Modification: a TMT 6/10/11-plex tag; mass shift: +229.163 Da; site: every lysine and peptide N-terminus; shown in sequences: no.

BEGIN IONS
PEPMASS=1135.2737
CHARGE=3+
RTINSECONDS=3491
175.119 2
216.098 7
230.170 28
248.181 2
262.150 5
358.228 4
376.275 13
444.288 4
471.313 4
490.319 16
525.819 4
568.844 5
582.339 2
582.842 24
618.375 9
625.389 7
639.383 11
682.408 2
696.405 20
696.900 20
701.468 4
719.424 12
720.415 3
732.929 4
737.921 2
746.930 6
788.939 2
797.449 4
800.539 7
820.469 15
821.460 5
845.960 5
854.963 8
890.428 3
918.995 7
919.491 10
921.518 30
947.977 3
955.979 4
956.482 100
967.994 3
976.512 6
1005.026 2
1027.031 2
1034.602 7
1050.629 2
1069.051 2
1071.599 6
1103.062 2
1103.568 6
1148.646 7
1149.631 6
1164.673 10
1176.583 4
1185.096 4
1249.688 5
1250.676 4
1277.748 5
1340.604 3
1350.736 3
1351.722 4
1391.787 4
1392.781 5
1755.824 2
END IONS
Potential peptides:
1. NKVSYNLNTTN(deam)ENTTTNITTTQNK isolated at M+1 - 85%
PTMs: deamidation on N11; Elemental formula: C135[13C]12H243N36[15N]3O52; Monoisotopic mass: 3401.7883 Da; From protein: NTF2 domain-containing protein (PF3D7_1423700, Q8ILL5); Residues: 878-901; Taxon: Plasmodium falciparum; Residues whose order the peaks leave open: N1-K2
What each peak is: 216.098 (internal-NT), 230.170 (intact tag), 376.275 (y1), 444.288 (b4++), 490.319 (y2), 525.819 (b5++), 582.842 (b6++), 618.375 (y3), 639.383 (b7++), 696.405 (b8++), 701.468 (b2), 719.424 (y4), 737.921 (b9-H2O++), 746.930 (b9++), 788.939 (b10-NH3++), 797.449 (b10++), 800.539 (b3), 820.469 (y5), 845.960 (b11-H2O++), 854.963 (b11++), 919.491 (b12++), 921.518 (y6), 955.979 (y15++), 956.482 (y15++ isotope), 967.994 (b13-NH3++), 976.512 (b13++), 1027.031 (b14++), 1034.602 (y7), 1050.629 (b5), 1069.051 (b15-NH3++), 1148.646 (y8), 1164.673 (b6), 1176.583 (b17-NH3++), 1185.096 (b17++), 1249.688 (y9), 1277.748 (b7), 1350.736 (y10), 1391.787 (b8), 1392.781 (b8 isotope)

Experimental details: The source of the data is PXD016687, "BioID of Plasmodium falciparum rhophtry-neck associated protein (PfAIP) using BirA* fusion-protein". Species: Plasmodium falciparum. Recorded for this sample: material: schizont-infected erythrocytes; genotype: PfAIP-2xFKBP-GFP with mCherry-FRB-BirA* ligase; extract: streptavidin enrichment of biotinylated proteins; method: TMT labelling, nanoLC-MS/MS Q Exactive Plus, positive DDA; mixed samples: rapalog-treated and untreated. Digestion enzyme: trypsin.